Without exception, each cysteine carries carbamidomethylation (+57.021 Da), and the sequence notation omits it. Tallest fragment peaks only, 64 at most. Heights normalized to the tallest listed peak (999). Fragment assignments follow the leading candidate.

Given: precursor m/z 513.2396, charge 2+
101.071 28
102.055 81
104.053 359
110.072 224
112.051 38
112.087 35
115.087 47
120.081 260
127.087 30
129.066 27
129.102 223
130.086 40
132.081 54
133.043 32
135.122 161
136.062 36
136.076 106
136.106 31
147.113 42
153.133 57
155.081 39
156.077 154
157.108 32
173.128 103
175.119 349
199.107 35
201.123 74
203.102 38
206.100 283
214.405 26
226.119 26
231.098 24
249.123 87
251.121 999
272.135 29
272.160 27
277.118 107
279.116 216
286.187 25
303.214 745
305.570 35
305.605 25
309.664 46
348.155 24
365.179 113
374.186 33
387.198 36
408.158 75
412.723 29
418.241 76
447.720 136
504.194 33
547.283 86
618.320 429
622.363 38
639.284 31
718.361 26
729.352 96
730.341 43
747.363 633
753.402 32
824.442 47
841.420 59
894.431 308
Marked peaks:
  175.12 y1 +R
  303.21 y2 +K
  418.24 y3 +D
  547.28 y4 +E
  618.32 y5 +A
  309.66 y5^2+
  747.36 y6 +E
  374.19 y6^2+
  894.43 y7 +F
  447.72 y7^2+
  279.12 b2 +MF
  408.16 b3 +E
  157.11 y1-18
  286.19 y2-17
  729.35 y6-18
  730.34 y6-17
  365.18 y6-18^2+
  251.12 a2
  249.12 internal FE-28
  277.12 internal FE
  348.16 internal FEA
  102.06 immonium E
  104.05 immonium M
  112.09 immonium R-17
  120.08 immonium F
First choice: MFEAEDKR (confidence 99%)
Mods: none | Chemical formula: C43H68N12O15S | Monoisotopic mass: 1024.4648 Da | Precursor mass error: -0.1 ppm | Cleavages seen: 7 of 7 | Precursor neutral mass: 1024.465 Da | Termini: one end was not made by the enzyme | Residues the ladder does not order: none

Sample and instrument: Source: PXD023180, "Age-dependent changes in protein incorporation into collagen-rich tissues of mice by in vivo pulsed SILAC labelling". Taxonomy: Mus musculus. Sample conditions: treatment: pulsed SILAC heavy lysine diet. Proteins were digested with trypsin. The data were collected using HCD fragmentation.